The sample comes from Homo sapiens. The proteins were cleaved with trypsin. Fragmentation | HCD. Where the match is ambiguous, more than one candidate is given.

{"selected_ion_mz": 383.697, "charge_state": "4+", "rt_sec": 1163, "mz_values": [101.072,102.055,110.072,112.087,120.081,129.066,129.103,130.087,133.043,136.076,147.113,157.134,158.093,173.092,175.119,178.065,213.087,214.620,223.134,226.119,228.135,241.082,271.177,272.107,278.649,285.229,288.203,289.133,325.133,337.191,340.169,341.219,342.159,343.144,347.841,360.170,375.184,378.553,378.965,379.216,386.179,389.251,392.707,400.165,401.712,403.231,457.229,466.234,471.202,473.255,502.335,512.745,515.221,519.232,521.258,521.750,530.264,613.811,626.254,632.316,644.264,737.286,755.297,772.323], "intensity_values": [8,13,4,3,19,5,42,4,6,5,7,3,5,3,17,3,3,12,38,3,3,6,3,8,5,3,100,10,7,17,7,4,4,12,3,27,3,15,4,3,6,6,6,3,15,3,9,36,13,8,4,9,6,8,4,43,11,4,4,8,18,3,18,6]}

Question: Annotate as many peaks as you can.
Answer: 101.072: imm Q, 102.055: imm E, 112.087: imm R-NH3, 133.043: a1, 158.093: y1-NH3, 175.119: y1, 271.177: y2-NH3, 272.107: b2-NH3, 288.203: y2, 289.133: b2, 337.191: y5(2+), 342.159: b3-H2O, 343.144: b3-NH3, 360.170: b3, 386.179: internal-NRD, 392.707: y6-H2O(2+), 401.712: y6(2+), 403.231: y3, 457.229: y7-H2O(2+), 466.234: y7(2+), 473.255: b4, 515.221: internal-ENRD, 521.258: y8-H2O(2+), 521.750: y8-NH3(2+), 530.264: y8(2+), 613.811: y10-NH3(2+)

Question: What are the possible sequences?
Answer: C[Carbamidomethyl]KALQEENRDLR
Match confidence: secure
Could also be: none in contention

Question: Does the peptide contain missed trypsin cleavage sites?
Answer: missed=2; after K2 and R9.

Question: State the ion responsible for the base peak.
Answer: m/z: 288.203 | Ion: y2 | Description: the last 2 residues (LR), charge 1+

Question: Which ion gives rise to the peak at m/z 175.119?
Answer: It is y1 at m/z 175.119: the last residue (R), charge 1+.